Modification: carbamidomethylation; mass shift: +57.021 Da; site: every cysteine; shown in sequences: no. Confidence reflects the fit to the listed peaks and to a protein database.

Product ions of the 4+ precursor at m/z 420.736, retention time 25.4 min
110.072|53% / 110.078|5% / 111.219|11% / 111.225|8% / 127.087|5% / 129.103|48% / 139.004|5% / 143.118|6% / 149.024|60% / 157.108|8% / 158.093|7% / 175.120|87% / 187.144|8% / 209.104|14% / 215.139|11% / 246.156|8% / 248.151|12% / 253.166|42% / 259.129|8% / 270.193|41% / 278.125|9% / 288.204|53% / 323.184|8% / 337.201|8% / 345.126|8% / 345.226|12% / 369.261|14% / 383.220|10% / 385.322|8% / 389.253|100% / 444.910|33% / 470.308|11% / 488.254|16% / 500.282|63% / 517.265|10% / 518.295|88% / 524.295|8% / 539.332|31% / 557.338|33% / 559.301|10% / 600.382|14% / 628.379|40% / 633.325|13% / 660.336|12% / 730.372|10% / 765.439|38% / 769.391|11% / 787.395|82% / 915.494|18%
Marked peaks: 110.072: imm H, 127.087: b2-NH3++, 157.108: y1-H2O, 158.093: y1-NH3, 175.120: y1, 187.144: int. TL-CO, 209.104: int. AH, 215.139: int. TL, 253.166: b2-NH3, 270.193: b2, 288.204: y2, 323.184: int. HKG, 337.201: int. AHK, 369.261: b3, 383.220: b7++, 389.253: y3, 470.308: b4, 500.282: y4-H2O, 518.295: y4, 539.332: b5-H2O, 557.338: b5, 600.382: a6, 628.379: b6, 633.325: y5, 730.372: y6, 765.439: b7, 769.391: y7-H2O, 787.395: y7, 915.494: y8
Candidate: LRVTSAHKGPDETLR - confident, 99%
Theoretical neutral mass: 1678.9115 Da; Matched intensity: 76%; Bond coverage: 13 of 14; From protein: Bifunctional phosphoribosylaminoimidazole carboxylase/phosphoribosylaminoimidazole succinocarboxamide synthetase (PAICS, P22234); Location: 297-311; Taxon: Homo sapiens; Neutral mass: 1678.915 Da; Order not fixed by the main ion series: L1-R2

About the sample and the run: Biological source: Homo sapiens. Fragmentation was carried out by HCD.